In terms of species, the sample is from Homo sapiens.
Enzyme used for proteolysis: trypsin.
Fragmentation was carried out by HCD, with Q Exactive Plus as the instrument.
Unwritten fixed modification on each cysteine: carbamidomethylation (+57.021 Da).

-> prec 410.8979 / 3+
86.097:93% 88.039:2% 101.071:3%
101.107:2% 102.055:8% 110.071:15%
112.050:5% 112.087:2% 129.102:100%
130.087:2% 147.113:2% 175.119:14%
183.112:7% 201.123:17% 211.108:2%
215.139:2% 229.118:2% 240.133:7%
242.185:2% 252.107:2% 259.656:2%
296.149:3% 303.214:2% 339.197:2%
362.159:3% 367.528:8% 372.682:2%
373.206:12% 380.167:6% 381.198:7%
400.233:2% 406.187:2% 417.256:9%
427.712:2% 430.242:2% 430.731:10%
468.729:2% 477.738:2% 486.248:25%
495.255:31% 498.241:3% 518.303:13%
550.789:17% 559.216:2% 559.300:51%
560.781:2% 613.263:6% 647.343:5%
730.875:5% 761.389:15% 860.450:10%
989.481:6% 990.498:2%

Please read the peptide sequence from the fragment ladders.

The precursor, m/z 410.8979 with charge state 3+, has neutral mass 1229.672 Da.

y series read C-terminus first; origin at water plus a proton (19.018):
y1 175.119: +156.101 = R
y2 303.214: +128.095 = K
y3 417.256: +114.042 = N
y4 518.303: +101.047 = T
y5 647.343: +129.040 = E
y6 761.389: +114.046 = N
y7 860.450: +99.061 = V
From the last y ion to the whole peptide (MH+): 370.23 = a gap, left open

The steps fix [370.23]VNETNKR, where a mass stands for residues that they leave open.

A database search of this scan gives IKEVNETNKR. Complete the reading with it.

The gap of 370.23 is IKE, calculated 370.222.
The peptide's calculated mass is 1229.673 Da.

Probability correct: 99%
Peak annotations: 86.10 L/I immonium, 101.11 K immonium, 102.06 E immonium, 112.09 R-NH3 immonium, 175.12 y1, 201.12 internal EV-CO, 211.11 internal EV-H2O, 229.12 internal EV, 242.19 b2, 259.66 y4++, 303.21 y2, 372.68 y6-NH3++, 373.21 y9+++, 381.20 y6++, 400.23 y3-NH3, 417.26 y3, 430.73 y7++, 486.25 y8-H2O++, 495.26 y8++, 518.30 y4, 550.79 y9-NH3++, 559.30 y9++, 647.34 y5, 761.39 y6, 860.45 y7